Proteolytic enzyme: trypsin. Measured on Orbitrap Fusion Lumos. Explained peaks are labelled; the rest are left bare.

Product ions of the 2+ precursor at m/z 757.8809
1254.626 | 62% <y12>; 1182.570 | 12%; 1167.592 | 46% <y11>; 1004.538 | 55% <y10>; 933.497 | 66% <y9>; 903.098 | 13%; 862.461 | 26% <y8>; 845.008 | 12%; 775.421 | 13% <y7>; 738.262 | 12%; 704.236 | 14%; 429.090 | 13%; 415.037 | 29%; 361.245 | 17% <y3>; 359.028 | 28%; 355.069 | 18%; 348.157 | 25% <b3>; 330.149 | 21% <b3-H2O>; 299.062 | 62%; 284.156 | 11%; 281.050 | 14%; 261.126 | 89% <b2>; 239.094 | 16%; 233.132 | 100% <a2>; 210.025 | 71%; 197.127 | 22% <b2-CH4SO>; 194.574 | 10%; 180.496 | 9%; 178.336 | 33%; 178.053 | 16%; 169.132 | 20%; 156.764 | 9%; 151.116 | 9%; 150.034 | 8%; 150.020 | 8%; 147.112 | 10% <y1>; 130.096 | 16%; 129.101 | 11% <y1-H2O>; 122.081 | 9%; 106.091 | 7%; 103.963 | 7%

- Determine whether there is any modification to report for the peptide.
  Yes, specifically oxidation on M1.

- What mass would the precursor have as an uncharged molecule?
  It comes to 1513.747 Da, via (m/z − 1.00728) × 2.

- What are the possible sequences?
  M(+15.99)LSYAASSQQATLK 99%